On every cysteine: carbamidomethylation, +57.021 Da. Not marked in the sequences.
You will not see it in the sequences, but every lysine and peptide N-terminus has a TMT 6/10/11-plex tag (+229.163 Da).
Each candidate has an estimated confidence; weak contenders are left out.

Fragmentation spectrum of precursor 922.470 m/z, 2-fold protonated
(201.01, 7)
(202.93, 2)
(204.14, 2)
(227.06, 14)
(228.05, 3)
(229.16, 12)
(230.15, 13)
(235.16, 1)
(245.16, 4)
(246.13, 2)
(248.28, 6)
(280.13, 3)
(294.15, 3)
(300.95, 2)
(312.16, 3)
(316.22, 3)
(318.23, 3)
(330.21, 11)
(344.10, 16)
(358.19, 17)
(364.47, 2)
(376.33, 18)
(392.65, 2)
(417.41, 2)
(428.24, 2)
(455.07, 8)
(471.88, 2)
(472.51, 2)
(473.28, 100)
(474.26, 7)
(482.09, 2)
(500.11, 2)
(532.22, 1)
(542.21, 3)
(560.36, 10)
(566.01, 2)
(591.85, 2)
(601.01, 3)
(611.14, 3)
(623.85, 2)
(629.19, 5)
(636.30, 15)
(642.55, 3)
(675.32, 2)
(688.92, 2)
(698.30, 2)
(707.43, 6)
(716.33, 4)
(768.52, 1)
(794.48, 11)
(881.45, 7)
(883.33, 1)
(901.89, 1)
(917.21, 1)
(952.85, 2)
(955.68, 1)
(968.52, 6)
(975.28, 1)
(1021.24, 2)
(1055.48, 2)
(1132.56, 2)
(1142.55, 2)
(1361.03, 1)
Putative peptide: NEVPEEQEHM(ox)K
ID confidence: 50%
Precursor neutral mass: 1842.925 Da
Ions assigned:
316.22 a1
344.10 b1
358.19 y1-H2O
376.33 y1
455.07 b2-H2O
473.28 b2
474.26 b2 M+1

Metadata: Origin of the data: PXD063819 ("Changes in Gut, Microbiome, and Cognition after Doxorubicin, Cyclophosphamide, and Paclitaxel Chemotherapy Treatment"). The sample was sourced from Mus musculus. Protein reduced, alkylated, chloroform/methanol extracted, trypsin digested, TMT 10-plex labelled and pooled; high-pH reversed-phase fractionation into 18 super-fractions; nanoLC C18 on Orbitrap Eclipse with SPS-MS3 reporter quantification. Peptides were produced with trypsin as the protease. Acquired on Orbitrap Eclipse. Fragment m/z values are accurate only to about 0.5.